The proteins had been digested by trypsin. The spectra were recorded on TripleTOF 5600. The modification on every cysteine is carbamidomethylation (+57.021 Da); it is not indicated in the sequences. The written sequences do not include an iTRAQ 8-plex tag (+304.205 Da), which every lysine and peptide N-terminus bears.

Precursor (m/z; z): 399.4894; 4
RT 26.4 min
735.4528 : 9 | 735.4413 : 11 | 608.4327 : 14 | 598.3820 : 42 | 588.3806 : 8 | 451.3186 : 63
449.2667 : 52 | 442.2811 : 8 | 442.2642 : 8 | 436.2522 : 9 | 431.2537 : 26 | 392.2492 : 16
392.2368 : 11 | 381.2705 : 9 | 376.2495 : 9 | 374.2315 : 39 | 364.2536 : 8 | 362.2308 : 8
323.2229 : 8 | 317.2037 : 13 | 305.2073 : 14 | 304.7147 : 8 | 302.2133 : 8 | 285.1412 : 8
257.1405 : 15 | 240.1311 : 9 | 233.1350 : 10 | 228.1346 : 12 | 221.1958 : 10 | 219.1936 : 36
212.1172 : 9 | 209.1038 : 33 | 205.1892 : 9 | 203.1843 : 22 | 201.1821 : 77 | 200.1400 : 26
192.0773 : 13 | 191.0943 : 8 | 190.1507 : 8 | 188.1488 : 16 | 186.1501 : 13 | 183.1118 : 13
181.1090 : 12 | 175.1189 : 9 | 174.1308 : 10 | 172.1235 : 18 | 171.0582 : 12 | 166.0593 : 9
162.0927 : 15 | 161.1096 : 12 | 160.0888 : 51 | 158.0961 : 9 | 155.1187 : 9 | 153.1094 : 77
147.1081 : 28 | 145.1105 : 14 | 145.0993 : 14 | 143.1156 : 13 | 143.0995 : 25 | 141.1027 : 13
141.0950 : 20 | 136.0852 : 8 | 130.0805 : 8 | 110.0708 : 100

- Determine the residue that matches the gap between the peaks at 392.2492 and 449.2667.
  Observed difference: 57.0175. Matching residue: glycine (G). Residue mass: 57.0215.

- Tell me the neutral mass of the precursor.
  1593.928 Da, i.e. (m/z − 1.00728) × 4.

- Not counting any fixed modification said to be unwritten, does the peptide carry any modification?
  No reportable modification.

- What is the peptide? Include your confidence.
  SGLNIAHFK (confidence 90%)

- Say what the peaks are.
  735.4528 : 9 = unassigned | 735.4413 : 11 = y3 | 608.4327 : 14 = unassigned | 598.3820 : 42 = y2 | 588.3806 : 8 = unassigned | 451.3186 : 63 = y1
449.2667 : 52 = b2 | 442.2811 : 8 = unassigned | 442.2642 : 8 = unassigned | 436.2522 : 9 = unassigned | 431.2537 : 26 = b2-H2O | 392.2492 : 16 = b1
392.2368 : 11 = unassigned | 381.2705 : 9 = unassigned | 376.2495 : 9 = unassigned | 374.2315 : 39 = unassigned | 364.2536 : 8 = a1 | 362.2308 : 8 = unassigned
323.2229 : 8 = unassigned | 317.2037 : 13 = unassigned | 305.2073 : 14 = unassigned | 304.7147 : 8 = unassigned | 302.2133 : 8 = unassigned | 285.1412 : 8 = unassigned
257.1405 : 15 = unassigned | 240.1311 : 9 = unassigned | 233.1350 : 10 = unassigned | 228.1346 : 12 = unassigned | 221.1958 : 10 = unassigned | 219.1936 : 36 = unassigned
212.1172 : 9 = unassigned | 209.1038 : 33 = unassigned | 205.1892 : 9 = unassigned | 203.1843 : 22 = unassigned | 201.1821 : 77 = unassigned | 200.1400 : 26 = unassigned
192.0773 : 13 = unassigned | 191.0943 : 8 = unassigned | 190.1507 : 8 = unassigned | 188.1488 : 16 = unassigned | 186.1501 : 13 = unassigned | 183.1118 : 13 = unassigned
181.1090 : 12 = unassigned | 175.1189 : 9 = unassigned | 174.1308 : 10 = unassigned | 172.1235 : 18 = unassigned | 171.0582 : 12 = unassigned | 166.0593 : 9 = unassigned
162.0927 : 15 = unassigned | 161.1096 : 12 = unassigned | 160.0888 : 51 = unassigned | 158.0961 : 9 = unassigned | 155.1187 : 9 = unassigned | 153.1094 : 77 = unassigned
147.1081 : 28 = unassigned | 145.1105 : 14 = unassigned | 145.0993 : 14 = unassigned | 143.1156 : 13 = unassigned | 143.0995 : 25 = unassigned | 141.1027 : 13 = unassigned
141.0950 : 20 = unassigned | 136.0852 : 8 = unassigned | 130.0805 : 8 = unassigned | 110.0708 : 100 = imm. H